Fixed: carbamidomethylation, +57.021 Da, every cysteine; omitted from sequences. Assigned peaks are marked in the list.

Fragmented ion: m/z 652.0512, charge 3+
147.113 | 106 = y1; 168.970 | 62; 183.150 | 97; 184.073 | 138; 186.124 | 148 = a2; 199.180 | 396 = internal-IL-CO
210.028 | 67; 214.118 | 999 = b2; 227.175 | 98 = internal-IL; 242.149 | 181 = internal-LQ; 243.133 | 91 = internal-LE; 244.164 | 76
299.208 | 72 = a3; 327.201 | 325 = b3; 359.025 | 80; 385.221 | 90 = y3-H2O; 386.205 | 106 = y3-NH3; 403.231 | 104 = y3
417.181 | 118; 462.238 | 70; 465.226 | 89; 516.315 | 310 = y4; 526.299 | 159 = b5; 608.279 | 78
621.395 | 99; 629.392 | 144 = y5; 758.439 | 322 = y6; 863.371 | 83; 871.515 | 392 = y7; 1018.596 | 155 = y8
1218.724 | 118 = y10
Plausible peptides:
1. [Carbamyl]-AVLQAPISLFLEILQQK (0.85)
2. another sequence or form (0.15)
Modified residues: carbamylation on the N-terminus
Molecular formula: C91H152N22O25
Precursor mass error: +1.0 ppm
Share of listed intensity explained: 80%
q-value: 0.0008
Measured neutral mass: 1953.132 Da

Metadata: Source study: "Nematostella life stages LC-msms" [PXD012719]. Species sampled: Nematostella vectensis. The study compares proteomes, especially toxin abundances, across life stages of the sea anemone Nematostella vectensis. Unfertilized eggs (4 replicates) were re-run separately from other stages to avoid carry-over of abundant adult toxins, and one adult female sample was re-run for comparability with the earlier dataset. Proteolysis: trypsin. The peptides were measured on Q Exactive. Fragment m/z values are singly charged equivalents where a charge could be assigned, and as recorded otherwise.